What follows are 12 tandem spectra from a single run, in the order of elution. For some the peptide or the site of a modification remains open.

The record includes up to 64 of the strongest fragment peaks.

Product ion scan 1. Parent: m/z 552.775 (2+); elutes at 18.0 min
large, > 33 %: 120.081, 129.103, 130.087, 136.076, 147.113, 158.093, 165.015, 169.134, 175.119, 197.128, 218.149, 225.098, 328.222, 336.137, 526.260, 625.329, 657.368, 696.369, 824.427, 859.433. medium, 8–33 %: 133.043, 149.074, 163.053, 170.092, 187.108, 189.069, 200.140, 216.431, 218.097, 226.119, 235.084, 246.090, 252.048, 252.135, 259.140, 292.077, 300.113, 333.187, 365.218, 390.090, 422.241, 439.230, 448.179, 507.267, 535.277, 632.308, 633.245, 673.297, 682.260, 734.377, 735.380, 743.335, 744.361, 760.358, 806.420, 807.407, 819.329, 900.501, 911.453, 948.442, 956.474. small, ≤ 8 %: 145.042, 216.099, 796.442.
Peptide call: MC[+57.0215]RPQVTGR
ID confidence: 0.99
Calculated mass: 1103.5328 Da; Intensity explained: 18%; Bonds covered: 5 of 8; Source protein: Scavenger receptor cysteine-rich domain-containing protein DMBT1 (Cdcp3, A0A1L1SUH6)
Assigned peaks: 133.04 imm(C(cam)) | 158.09 y1-NH3 | 175.12 y1 | 292.08 b2 | 333.19 y3 | 448.18 b3 | 657.37 y6 | 673.30 b5 | 796.44 y7-NH3 | 956.47 y8-NH3

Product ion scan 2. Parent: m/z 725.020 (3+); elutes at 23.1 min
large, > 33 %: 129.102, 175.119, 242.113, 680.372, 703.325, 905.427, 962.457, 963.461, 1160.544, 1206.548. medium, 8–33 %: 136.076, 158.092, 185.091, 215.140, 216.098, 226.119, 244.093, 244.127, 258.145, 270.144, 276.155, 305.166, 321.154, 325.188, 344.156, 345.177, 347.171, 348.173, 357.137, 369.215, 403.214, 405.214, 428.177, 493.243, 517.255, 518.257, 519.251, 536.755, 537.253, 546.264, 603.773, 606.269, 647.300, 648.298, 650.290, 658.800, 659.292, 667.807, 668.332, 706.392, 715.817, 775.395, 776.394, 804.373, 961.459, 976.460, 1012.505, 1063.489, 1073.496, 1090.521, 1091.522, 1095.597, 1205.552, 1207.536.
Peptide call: no reliable match

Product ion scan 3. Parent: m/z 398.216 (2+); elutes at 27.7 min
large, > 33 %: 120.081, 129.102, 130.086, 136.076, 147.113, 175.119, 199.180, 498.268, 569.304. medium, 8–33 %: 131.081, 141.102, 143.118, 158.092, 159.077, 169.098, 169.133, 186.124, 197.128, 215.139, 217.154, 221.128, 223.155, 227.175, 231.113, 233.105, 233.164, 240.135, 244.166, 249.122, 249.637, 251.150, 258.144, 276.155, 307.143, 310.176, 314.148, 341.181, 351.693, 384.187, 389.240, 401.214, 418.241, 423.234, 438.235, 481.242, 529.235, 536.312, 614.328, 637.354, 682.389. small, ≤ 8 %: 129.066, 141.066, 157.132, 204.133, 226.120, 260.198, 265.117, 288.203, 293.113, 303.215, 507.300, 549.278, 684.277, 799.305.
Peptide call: GTTFLEK
ID confidence: 0.85
Calculated mass: 794.4174 Da; Intensity explained: 32%; Bonds covered: 5 of 6; Source protein: Torsin-1A-interacting protein 1 (Tor1aip1, Q921T2)
Assigned peaks: 120.08 imm(F) | 129.10 y1-H2O | 130.09 y1-NH3 | 131.08 a2 | 141.07 b2-H2O | 147.11 y1 | 159.08 b2 | 258.14 y2-H2O | 276.16 y2 | 310.18 y5-H2O++ | 389.24 y3 | 536.31 y4 | 637.35 y5
Probable second peptide in the scan: IIAPPER, 2+, precursor 398.24. Ions: 175.12 y1 | 227.18 b2 | 401.21 y3 | 498.27 y4 | 569.30 y5 | 682.39 y6

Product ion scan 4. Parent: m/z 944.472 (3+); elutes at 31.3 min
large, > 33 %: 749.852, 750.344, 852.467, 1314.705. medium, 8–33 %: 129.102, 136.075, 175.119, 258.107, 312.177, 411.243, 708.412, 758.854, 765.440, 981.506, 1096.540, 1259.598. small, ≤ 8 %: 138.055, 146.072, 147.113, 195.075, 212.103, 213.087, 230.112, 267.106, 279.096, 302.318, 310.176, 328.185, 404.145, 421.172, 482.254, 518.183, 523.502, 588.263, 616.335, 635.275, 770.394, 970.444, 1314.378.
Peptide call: none found

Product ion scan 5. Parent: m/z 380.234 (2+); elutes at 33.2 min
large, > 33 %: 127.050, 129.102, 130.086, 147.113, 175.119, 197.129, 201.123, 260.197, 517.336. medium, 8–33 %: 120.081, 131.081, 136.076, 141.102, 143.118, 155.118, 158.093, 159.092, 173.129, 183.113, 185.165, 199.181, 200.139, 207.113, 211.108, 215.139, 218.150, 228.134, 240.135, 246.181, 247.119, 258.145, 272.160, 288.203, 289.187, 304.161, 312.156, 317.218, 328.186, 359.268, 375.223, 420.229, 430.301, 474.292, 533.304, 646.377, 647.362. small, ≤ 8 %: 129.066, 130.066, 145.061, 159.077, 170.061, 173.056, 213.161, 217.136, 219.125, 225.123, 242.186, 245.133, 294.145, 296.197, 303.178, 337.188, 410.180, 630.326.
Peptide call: LESLGLK
ID confidence: 0.80
Next best: IESIGLK, 0.10
Mass alone cannot separate the I and L versions.
Assigned peaks under the best match: 129.10 y1-H2O | 130.09 y1-NH3 | 147.11 y1 | 215.14 a2 | 225.12 b2-H2O | 240.14 SLG-H2O internal | 242.19 y2-H2O | 258.15 SLG internal | 260.20 y2 | 312.16 b3-H2O | 317.22 y3 | 430.30 y4 | 517.34 y5 | 646.38 y6

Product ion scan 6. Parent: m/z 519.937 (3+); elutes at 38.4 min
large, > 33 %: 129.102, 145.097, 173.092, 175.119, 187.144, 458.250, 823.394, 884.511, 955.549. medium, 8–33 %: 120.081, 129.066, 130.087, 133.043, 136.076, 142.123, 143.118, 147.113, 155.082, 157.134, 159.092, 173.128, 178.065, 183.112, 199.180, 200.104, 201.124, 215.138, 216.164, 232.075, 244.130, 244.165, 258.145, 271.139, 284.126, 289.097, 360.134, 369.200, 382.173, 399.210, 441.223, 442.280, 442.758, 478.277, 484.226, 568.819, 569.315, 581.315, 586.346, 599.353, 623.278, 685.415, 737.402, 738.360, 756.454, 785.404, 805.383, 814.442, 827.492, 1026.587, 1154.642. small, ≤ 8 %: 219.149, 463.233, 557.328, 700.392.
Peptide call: no reliable match

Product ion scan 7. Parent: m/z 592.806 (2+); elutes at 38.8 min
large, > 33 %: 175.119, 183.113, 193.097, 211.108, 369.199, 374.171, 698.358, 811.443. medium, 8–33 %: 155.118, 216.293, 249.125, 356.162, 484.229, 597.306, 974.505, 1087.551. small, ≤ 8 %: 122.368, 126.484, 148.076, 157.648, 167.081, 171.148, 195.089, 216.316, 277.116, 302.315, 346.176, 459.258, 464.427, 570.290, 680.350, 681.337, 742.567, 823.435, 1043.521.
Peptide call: no reliable match

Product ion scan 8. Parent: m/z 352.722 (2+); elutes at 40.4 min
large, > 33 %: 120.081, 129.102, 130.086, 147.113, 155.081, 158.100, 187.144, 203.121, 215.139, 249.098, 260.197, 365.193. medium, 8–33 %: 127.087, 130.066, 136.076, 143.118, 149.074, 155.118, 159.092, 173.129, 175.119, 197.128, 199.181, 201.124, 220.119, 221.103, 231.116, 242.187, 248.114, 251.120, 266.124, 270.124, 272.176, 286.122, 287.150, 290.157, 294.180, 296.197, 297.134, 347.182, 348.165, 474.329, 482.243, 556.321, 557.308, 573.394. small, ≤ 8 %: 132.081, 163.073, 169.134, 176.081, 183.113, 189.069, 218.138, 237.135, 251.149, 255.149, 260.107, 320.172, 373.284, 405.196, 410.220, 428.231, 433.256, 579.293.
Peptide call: no peptide assigned

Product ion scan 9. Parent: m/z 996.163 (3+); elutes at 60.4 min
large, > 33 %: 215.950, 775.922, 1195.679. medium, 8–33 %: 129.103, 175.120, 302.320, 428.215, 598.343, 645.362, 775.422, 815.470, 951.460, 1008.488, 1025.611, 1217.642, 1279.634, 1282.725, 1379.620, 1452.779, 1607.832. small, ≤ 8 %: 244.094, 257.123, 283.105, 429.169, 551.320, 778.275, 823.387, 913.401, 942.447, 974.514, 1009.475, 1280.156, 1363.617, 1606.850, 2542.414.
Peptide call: no peptide assigned

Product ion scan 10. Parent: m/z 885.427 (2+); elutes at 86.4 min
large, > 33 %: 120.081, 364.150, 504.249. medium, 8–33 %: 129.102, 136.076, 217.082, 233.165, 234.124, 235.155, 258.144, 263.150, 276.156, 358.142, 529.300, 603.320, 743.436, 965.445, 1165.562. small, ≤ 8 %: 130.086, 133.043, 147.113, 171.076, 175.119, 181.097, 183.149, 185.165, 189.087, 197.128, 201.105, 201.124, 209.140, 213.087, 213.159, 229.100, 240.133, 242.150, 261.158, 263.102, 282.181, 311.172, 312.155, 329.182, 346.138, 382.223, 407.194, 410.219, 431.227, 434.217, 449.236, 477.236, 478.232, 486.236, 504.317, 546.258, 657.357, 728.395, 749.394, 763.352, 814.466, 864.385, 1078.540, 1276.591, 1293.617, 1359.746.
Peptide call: no confident match

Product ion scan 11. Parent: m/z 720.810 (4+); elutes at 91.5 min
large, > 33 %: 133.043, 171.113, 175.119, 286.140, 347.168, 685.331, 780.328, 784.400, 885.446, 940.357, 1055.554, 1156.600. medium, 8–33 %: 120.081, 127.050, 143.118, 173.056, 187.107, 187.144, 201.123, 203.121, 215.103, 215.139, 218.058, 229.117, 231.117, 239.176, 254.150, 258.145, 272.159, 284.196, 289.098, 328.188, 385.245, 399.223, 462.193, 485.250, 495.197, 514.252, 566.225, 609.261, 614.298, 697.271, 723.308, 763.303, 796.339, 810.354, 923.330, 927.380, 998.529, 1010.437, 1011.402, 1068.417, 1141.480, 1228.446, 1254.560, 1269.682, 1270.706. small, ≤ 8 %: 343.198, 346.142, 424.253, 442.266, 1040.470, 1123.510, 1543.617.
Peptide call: DGLLDVMVGDNHAAMLC[+57.0215]GAC[+57.0215]GNFDGDR
ID confidence: 0.99
Calculated mass: 2879.2095 Da; Intensity explained: 41%; Bonds covered: 15 of 26; Source protein: Mucin-2 (Fcgbpl1, E9PVG8)
Assigned peaks: 120.08 imm(F) | 133.04 imm(C(cam)) | 173.06 b2 | 175.12 y1 | 258.15 a3 | 286.14 b3 | 289.10 C[+57.0215]GA internal | 328.19 LDV internal | 346.14 DVM internal | 347.17 y3 | 399.22 b4 | 462.19 y4 | 514.25 b5 | 609.26 y5 | 723.31 y6 | 763.30 y7-NH3 | 780.33 y7 | 923.33 y8-NH3 | 940.36 y8 | 1011.40 y9 | 1068.42 y10 | 1228.45 y11 | 1543.62 y14
Probable second peptide in the scan: VALTGLTVAEYFR, 2+, precursor 720.40. Ions: 171.11 b2 | 284.20 b3 | 385.25 b4 | 442.27 b5 | 485.25 y3 | 685.33 y5 | 784.40 y6 | 885.45 y7 | 998.53 y8 | 1055.55 y9 | 1156.60 y10 | 1269.68 y11

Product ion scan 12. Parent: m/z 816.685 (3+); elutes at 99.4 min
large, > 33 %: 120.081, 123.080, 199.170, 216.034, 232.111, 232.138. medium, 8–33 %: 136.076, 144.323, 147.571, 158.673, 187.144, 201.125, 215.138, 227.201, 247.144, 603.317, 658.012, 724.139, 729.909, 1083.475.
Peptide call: no peptide assigned

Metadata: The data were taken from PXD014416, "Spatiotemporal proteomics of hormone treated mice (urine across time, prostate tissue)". Sample source (organism): Mus musculus. Recorded for this sample: material: prostate; treatment: untreated; time: 8 weeks. The enzyme used for digestion was trypsin. The peptide ions were fragmented by HCD; the mass spectrometer was Q Exactive.